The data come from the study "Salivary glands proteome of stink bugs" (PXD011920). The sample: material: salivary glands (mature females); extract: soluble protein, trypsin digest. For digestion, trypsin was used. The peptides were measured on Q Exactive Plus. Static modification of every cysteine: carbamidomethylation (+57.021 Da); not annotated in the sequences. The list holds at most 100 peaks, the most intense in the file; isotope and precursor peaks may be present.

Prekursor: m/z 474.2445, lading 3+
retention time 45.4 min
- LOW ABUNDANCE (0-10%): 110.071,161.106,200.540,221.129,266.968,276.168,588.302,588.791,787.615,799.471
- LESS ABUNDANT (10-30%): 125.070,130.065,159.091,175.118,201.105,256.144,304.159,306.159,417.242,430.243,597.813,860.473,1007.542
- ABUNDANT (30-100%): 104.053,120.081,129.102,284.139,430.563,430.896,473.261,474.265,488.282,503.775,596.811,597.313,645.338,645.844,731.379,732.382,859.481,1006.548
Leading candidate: MPWFKGWAIER, 99%
Theoretical neutral mass: 1419.7122 Da
Mass error: -0.3 ppm
Neutral mass: 1419.712 Da
Residues the ladder does not order: G6-W7
Fragment assignments:
731.38	y6
430.56	y10^3
104.05	imm. M
430.90	y10^3 13C
284.14	internal PW
597.31	y9^2 13C
596.81	y9^2
645.34	y10^2
120.08	imm. F
645.84	y10^2 13C
859.48	y7
1006.55	y8
732.38	y6 13C
503.78	y8^2
488.28	y4
256.14	internal PW-CO
175.12	y1
159.09	imm. W
597.81	y9^2 13C2
201.11	a2
417.24	y3
430.24	y7^2
304.16	y2
276.17	internal FK
588.30	y9-NH3^2